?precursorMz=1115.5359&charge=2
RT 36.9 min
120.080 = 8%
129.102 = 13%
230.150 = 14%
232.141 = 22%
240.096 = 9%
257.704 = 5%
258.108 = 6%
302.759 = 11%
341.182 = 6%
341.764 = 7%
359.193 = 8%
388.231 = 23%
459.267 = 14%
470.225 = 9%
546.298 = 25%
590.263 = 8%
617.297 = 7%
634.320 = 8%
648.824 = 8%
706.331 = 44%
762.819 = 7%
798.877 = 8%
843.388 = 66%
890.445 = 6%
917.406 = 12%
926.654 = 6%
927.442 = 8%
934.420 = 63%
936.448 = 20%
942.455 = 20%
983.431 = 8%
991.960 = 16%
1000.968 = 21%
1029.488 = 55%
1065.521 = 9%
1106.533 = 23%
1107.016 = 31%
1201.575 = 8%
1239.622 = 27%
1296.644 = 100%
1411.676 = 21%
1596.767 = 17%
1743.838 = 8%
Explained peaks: y2 = 232.14; y4 = 388.23; y5 = 459.27; y6 = 546.30; y7 = 706.33; y8 = 843.39; y9 = 942.46; y10 = 1029.49; y12 = 1239.62; y13 = 1296.64; y13^2+ = 648.82; y14 = 1411.68; y16 = 1596.77; y16^2+ = 798.88; y17 = 1743.84; y18^2+ = 936.45; y19^2+ = 1000.97; b2 = 230.15; b3 = 359.19; b5 = 634.32; b8 = 934.42; b11 = 1201.58; y18-18^2+ = 927.44; y19-18^2+ = 991.96; b3-18 = 341.18; b4-17 = 470.23; b5-17 = 617.30; b8-17 = 917.41; p-18^2+ = 1106.53; p-17^2+ = 1107.02; EQ-18 internal = 240.10; EQ internal = 258.11; immonium F = 120.08
Rank 1: TKEQFGQDGPISVHC(+57.02)SAGVGR
ID confidence: 99%
Could also be: nothing close
Mods: carbamidomethylation on C15; Chemical formula: C93H148N30O32S; Mass error: -1.1 ppm; Intensity explained: 90%; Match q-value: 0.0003; Measured neutral mass: 2229.057 Da; Order not fixed by the main ion series: T1-K2, G6-Q7, P10-I11, G18-V19, G20-R21

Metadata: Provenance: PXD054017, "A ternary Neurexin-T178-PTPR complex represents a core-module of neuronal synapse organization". The study covers Mus musculus and Rattus norvegicus. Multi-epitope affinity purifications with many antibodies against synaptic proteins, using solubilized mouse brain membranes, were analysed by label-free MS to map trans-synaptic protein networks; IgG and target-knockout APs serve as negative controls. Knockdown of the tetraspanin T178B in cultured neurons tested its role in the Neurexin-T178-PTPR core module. The peptides come from proteins digested with trypsin.